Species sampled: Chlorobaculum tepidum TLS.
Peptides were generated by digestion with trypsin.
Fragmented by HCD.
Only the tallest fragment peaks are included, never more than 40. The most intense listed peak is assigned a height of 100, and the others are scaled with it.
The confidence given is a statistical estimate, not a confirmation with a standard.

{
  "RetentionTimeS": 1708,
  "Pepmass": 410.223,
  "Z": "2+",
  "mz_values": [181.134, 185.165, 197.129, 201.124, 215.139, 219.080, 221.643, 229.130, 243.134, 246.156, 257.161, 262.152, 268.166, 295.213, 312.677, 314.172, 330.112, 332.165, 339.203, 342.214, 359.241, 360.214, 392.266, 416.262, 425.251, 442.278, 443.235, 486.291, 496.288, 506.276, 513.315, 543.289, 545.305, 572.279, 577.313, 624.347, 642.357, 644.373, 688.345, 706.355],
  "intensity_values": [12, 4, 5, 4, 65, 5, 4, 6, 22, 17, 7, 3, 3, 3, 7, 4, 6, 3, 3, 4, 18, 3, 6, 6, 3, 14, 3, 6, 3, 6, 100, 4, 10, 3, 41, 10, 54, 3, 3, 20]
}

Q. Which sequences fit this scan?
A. LEAM[+15.9949]LAR
Posterior probability: 0.99

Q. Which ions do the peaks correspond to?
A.
215.139,a2
219.080,internal AM[+15.9949]
229.130,y2-17
243.134,b2
246.156,y2
314.172,b3
332.165,internal AM[+15.9949]L
342.214,y3-17
359.241,y3
442.278,y4-64
506.276,y4
513.315,y5-64
577.313,y5
642.357,y6-64
688.345,y6-18
706.355,y6

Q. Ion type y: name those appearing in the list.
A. y2, y3, y4, y5 and y6.

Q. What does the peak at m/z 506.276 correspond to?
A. What appears at m/z 506.276 is y4, namely the last 4 residues (MLAR), charge 1+.

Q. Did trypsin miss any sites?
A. No missed sites.

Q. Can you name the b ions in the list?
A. b2 and b3.